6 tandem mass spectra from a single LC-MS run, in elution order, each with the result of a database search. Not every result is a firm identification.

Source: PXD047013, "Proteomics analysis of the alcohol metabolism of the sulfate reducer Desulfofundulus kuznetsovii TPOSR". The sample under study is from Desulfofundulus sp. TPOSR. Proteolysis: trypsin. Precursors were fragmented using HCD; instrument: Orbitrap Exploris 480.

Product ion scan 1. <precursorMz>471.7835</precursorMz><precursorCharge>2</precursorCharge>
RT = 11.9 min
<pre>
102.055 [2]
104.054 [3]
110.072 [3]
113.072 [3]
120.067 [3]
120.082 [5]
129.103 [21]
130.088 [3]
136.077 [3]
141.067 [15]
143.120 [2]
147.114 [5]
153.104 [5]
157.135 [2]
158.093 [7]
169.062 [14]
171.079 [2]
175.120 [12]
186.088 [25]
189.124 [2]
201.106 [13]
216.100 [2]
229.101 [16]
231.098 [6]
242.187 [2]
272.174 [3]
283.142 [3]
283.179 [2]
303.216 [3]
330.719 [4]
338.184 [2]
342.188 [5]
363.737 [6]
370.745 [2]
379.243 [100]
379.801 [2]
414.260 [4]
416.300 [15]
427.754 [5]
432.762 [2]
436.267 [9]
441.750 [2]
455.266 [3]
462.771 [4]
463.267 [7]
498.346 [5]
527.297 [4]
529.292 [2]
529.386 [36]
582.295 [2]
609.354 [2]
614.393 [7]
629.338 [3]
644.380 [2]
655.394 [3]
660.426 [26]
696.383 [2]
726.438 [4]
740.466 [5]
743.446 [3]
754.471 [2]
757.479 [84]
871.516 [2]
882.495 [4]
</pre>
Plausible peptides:
1. ANPMIIKR | 0.99
Annotation:
<pre>
102.055 [2] [?]
104.054 [3] [immonium M]
110.072 [3] [?]
113.072 [3] [?]
120.067 [3] [?]
120.082 [5] [?]
129.103 [21] [?]
130.088 [3] [?]
136.077 [3] [?]
141.067 [15] [?]
143.120 [2] [?]
147.114 [5] [?]
153.104 [5] [?]
157.135 [2] [?]
158.093 [7] [a2]
169.062 [14] [b2-NH3]
171.079 [2] [?]
175.120 [12] [y1]
186.088 [25] [b2]
189.124 [2] [?]
201.106 [13] [internal-PM-CO]
216.100 [2] [?]
229.101 [16] [internal-PM]
231.098 [6] [?]
242.187 [2] [internal-IK]
272.174 [3] [?]
283.142 [3] [b3]
283.179 [2] [?]
303.216 [3] [y2]
330.719 [4] [y5++]
338.184 [2] [?]
342.188 [5] [internal-PMI]
363.737 [6] [?]
370.745 [2] [?]
379.243 [100] [y6++]
379.801 [2] [?]
414.260 [4] [?]
416.300 [15] [y3]
427.754 [5] [y7-NH3++]
432.762 [2] [?]
436.267 [9] [y7++]
441.750 [2] [?]
455.266 [3] [?]
462.771 [4] [?]
463.267 [7] [prec-NH3++]
498.346 [5] [?]
527.297 [4] [?]
529.292 [2] [?]
529.386 [36] [y4]
582.295 [2] [?]
609.354 [2] [?]
614.393 [7] [?]
629.338 [3] [?]
644.380 [2] [?]
655.394 [3] [?]
660.426 [26] [y5]
696.383 [2] [?]
726.438 [4] [?]
740.466 [5] [?]
743.446 [3] [?]
754.471 [2] [?]
757.479 [84] [y6]
871.516 [2] [y7]
882.495 [4] [?]
</pre>

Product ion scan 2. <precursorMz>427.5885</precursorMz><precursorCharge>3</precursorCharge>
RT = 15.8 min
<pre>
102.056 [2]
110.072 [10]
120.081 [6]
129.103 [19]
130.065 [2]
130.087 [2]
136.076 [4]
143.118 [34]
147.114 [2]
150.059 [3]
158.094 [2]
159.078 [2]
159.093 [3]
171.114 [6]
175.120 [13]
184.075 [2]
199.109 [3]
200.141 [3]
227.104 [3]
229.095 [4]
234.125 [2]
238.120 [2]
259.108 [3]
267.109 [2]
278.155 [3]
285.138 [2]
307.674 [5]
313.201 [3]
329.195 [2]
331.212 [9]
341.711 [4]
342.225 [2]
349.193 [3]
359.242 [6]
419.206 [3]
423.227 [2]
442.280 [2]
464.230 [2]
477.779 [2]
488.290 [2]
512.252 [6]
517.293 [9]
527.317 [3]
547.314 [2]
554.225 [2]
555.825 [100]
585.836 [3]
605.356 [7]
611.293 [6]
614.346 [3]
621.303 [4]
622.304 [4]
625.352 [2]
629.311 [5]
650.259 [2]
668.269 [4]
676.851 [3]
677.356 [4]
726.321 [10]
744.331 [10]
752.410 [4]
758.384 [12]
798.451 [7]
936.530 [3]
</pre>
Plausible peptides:
1. AVGVRPNVELAR | 0.99
Annotation:
<pre>
102.056 [2] [immonium E]
110.072 [10] [?]
120.081 [6] [?]
129.103 [19] [?]
130.065 [2] [?]
130.087 [2] [?]
136.076 [4] [?]
143.118 [34] [a2]
147.114 [2] [?]
150.059 [3] [?]
158.094 [2] [y1-NH3]
159.078 [2] [?]
159.093 [3] [?]
171.114 [6] [b2]
175.120 [13] [y1]
184.075 [2] [?]
199.109 [3] [?]
200.141 [3] [a3]
227.104 [3] [?]
229.095 [4] [?]
234.125 [2] [?]
238.120 [2] [?]
259.108 [3] [?]
267.109 [2] [?]
278.155 [3] [?]
285.138 [2] [?]
307.674 [5] [?]
313.201 [3] [internal-GVR]
329.195 [2] [?]
331.212 [9] [?]
341.711 [4] [?]
342.225 [2] [?]
349.193 [3] [?]
359.242 [6] [y3]
419.206 [3] [?]
423.227 [2] [?]
442.280 [2] [?]
464.230 [2] [?]
477.779 [2] [y8++]
488.290 [2] [y4]
512.252 [6] [?]
517.293 [9] [?]
527.317 [3] [y9++]
547.314 [2] [y10-NH3++]
554.225 [2] [?]
555.825 [100] [y10++]
585.836 [3] [?]
605.356 [7] [y11++]
611.293 [6] [?]
614.346 [3] [?]
621.303 [4] [?]
622.304 [4] [?]
625.352 [2] [?]
629.311 [5] [?]
650.259 [2] [?]
668.269 [4] [?]
676.851 [3] [?]
677.356 [4] [?]
726.321 [10] [?]
744.331 [10] [?]
752.410 [4] [?]
758.384 [12] [?]
798.451 [7] [y7]
936.530 [3] [?]
</pre>

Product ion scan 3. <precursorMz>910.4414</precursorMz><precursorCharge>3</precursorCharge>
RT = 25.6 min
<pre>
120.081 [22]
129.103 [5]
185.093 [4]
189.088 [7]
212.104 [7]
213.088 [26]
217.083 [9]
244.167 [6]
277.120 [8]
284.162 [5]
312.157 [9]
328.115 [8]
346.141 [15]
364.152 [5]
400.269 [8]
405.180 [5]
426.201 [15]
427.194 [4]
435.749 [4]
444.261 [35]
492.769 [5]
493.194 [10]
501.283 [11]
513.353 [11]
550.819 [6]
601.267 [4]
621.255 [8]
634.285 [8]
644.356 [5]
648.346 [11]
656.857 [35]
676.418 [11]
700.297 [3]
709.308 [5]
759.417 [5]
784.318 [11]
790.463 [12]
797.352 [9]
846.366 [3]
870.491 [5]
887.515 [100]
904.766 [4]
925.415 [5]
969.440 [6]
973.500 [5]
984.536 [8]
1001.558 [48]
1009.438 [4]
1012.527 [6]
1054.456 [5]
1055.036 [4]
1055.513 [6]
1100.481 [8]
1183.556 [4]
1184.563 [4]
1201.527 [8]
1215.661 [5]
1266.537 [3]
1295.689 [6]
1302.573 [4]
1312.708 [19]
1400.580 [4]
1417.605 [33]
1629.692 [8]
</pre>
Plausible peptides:
1. DTFEQYKGMTTDPDVNPNYIRPK | 0.99
Annotation:
<pre>
120.081 [22] [immonium F]
129.103 [5] [y1-H2O]
185.093 [4] [internal-DP-CO]
189.088 [7] [a2]
212.104 [7] [internal-NP]
213.088 [26] [internal-DP]
217.083 [9] [b2]
244.167 [6] [y2]
277.120 [8] [internal-FE]
284.162 [5] [?]
312.157 [9] [internal-PDV]
328.115 [8] [internal-DPD]
346.141 [15] [b3-H2O]
364.152 [5] [b3]
400.269 [8] [y3]
405.180 [5] [internal-FEQ]
426.201 [15] [internal-PDVN]
427.194 [4] [?]
435.749 [4] [y7-NH3++]
444.261 [35] [y7++]
492.769 [5] [y8-NH3++]
493.194 [10] [b4]
501.283 [11] [y8++]
513.353 [11] [y4]
550.819 [6] [y9++]
601.267 [4] [b10++]
621.255 [8] [b5]
634.285 [8] [?]
644.356 [5] [internal-PNYIR]
648.346 [11] [y11-NH3++]
656.857 [35] [y11++]
676.418 [11] [y5]
700.297 [3] [b12-H2O++]
709.308 [5] [b12++]
759.417 [5] [?]
784.318 [11] [b6]
790.463 [12] [y6]
797.352 [9] [?]
846.366 [3] [?]
870.491 [5] [y7-NH3]
887.515 [100] [y7]
904.766 [4] [prec-NH3+++]
925.415 [5] [?]
969.440 [6] [b8]
973.500 [5] [y17++]
984.536 [8] [y8-NH3]
1001.558 [48] [y8]
1009.438 [4] [?]
1012.527 [6] [?]
1054.456 [5] [?]
1055.036 [4] [y18++]
1055.513 [6] [?]
1100.481 [8] [b9]
1183.556 [4] [?]
1184.563 [4] [?]
1201.527 [8] [b10]
1215.661 [5] [y10]
1266.537 [3] [?]
1295.689 [6] [y11-NH3]
1302.573 [4] [b11]
1312.708 [19] [y11]
1400.580 [4] [b12-NH3]
1417.605 [33] [b12]
1629.692 [8] [b14]
</pre>

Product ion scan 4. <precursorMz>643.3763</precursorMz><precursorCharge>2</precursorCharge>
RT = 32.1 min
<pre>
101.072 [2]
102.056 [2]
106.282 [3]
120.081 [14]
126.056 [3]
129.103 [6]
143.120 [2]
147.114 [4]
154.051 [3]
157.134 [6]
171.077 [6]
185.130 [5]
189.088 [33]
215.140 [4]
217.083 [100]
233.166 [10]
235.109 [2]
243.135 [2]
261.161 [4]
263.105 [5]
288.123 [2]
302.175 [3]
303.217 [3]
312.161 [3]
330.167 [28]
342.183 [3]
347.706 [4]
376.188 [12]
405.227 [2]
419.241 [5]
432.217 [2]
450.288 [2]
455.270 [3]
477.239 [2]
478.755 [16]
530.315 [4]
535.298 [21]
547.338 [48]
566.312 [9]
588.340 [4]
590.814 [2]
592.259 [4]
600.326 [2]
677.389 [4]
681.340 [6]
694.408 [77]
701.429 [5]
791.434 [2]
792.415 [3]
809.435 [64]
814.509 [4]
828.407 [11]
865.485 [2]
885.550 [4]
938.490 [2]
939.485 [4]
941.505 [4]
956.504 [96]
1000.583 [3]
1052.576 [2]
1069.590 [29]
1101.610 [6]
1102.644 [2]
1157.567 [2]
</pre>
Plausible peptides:
1. LATDALLEQAIK | 0.80
Annotation:
<pre>
101.072 [2] [immonium Q]
102.056 [2] [immonium E]
106.282 [3] [?]
120.081 [14] [?]
126.056 [3] [?]
129.103 [6] [y1-H2O]
143.120 [2] [?]
147.114 [4] [y1]
154.051 [3] [?]
157.134 [6] [a2]
171.077 [6] [?]
185.130 [5] [b2]
189.088 [33] [?]
215.140 [4] [?]
217.083 [100] [?]
233.166 [10] [?]
235.109 [2] [?]
243.135 [2] [?]
261.161 [4] [?]
263.105 [5] [?]
288.123 [2] [?]
302.175 [3] [?]
303.217 [3] [?]
312.161 [3] [?]
330.167 [28] [?]
342.183 [3] [?]
347.706 [4] [?]
376.188 [12] [?]
405.227 [2] [?]
419.241 [5] [?]
432.217 [2] [?]
450.288 [2] [?]
455.270 [3] [?]
477.239 [2] [?]
478.755 [16] [?]
530.315 [4] [?]
535.298 [21] [?]
547.338 [48] [?]
566.312 [9] [?]
588.340 [4] [y5]
590.814 [2] [?]
592.259 [4] [?]
600.326 [2] [?]
677.389 [4] [?]
681.340 [6] [?]
694.408 [77] [?]
701.429 [5] [y6]
791.434 [2] [?]
792.415 [3] [?]
809.435 [64] [b8-H2O]
814.509 [4] [y7]
828.407 [11] [?]
865.485 [2] [?]
885.550 [4] [y8]
938.490 [2] [b9-NH3]
939.485 [4] [?]
941.505 [4] [?]
956.504 [96] [?]
1000.583 [3] [y9]
1052.576 [2] [?]
1069.590 [29] [?]
1101.610 [6] [y10]
1102.644 [2] [?]
1157.567 [2] [?]
</pre>

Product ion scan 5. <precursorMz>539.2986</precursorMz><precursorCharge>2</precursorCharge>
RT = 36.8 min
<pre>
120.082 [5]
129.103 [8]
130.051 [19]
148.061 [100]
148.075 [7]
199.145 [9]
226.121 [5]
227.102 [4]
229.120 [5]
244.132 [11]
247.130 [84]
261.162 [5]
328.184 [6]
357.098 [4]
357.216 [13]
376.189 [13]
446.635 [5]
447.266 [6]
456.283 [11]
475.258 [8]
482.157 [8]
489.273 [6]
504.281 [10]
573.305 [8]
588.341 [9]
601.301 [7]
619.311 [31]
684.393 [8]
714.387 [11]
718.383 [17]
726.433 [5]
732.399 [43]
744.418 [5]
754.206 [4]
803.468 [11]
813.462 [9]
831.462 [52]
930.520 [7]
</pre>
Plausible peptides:
1. DKIFDLVVE | 0.99
Annotation:
<pre>
120.082 [5] [immonium F]
129.103 [8] [?]
130.051 [19] [y1-H2O]
148.061 [100] [y1]
148.075 [7] [?]
199.145 [9] [internal-VV]
226.121 [5] [b2-H2O]
227.102 [4] [b2-NH3]
229.120 [5] [y2-H2O]
244.132 [11] [b2]
247.130 [84] [y2]
261.162 [5] [internal-IF]
328.184 [6] [y3-H2O]
357.098 [4] [?]
357.216 [13] [b3]
376.189 [13] [internal-IFD]
446.635 [5] [?]
447.266 [6] [?]
456.283 [11] [?]
475.258 [8] [internal-FDLV]
482.157 [8] [?]
489.273 [6] [internal-IFDL]
504.281 [10] [b4]
573.305 [8] [?]
588.341 [9] [?]
601.301 [7] [b5-H2O]
619.311 [31] [b5]
684.393 [8] [?]
714.387 [11] [b6-H2O]
718.383 [17] [?]
726.433 [5] [?]
732.399 [43] [b6]
744.418 [5] [?]
754.206 [4] [?]
803.468 [11] [a7]
813.462 [9] [b7-H2O]
831.462 [52] [b7]
930.520 [7] [b8]
</pre>

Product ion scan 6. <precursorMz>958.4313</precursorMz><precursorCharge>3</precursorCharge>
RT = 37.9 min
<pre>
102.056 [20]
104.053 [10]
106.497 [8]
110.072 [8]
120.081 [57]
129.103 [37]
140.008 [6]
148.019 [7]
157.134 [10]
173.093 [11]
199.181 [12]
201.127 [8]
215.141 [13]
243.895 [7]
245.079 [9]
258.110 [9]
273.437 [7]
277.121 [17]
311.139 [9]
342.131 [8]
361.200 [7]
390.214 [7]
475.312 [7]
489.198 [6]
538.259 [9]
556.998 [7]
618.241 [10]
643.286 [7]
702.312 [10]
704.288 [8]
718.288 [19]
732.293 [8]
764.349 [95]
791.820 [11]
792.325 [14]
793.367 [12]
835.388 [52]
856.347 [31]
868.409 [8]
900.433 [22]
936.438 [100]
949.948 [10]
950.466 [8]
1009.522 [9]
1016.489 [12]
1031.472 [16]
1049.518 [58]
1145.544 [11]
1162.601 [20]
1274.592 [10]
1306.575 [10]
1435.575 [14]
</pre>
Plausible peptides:
1. EAGAEDMKTEEDEFEIITAPEDFEK | 0.90
Annotation:
<pre>
102.056 [20] [a1]
104.053 [10] [immonium M]
106.497 [8] [?]
110.072 [8] [?]
120.081 [57] [immonium F]
129.103 [37] [y1-H2O]
140.008 [6] [?]
148.019 [7] [?]
157.134 [10] [?]
173.093 [11] [a2]
199.181 [12] [?]
201.127 [8] [?]
215.141 [13] [internal-IT]
243.895 [7] [?]
245.079 [9] [internal-ED]
258.110 [9] [b3]
273.437 [7] [?]
277.121 [17] [internal-EF]
311.139 [9] [b4-H2O]
342.131 [8] [internal-PED]
361.200 [7] [?]
390.214 [7] [?]
475.312 [7] [?]
489.198 [6] [internal-PEDF]
538.259 [9] [y4]
556.998 [7] [?]
618.241 [10] [internal-PEDFE]
643.286 [7] [?]
702.312 [10] [?]
704.288 [8] [?]
718.288 [19] [b13++]
732.293 [8] [?]
764.349 [95] [y6]
791.820 [11] [b14++]
792.325 [14] [b14++ iso1]
793.367 [12] [?]
835.388 [52] [y7]
856.347 [31] [b15++]
868.409 [8] [?]
900.433 [22] [?]
936.438 [100] [y8]
949.948 [10] [?]
950.466 [8] [?]
1009.522 [9] [?]
1016.489 [12] [?]
1031.472 [16] [?]
1049.518 [58] [y9]
1145.544 [11] [?]
1162.601 [20] [y10]
1274.592 [10] [?]
1306.575 [10] [?]
1435.575 [14] [b13]
</pre>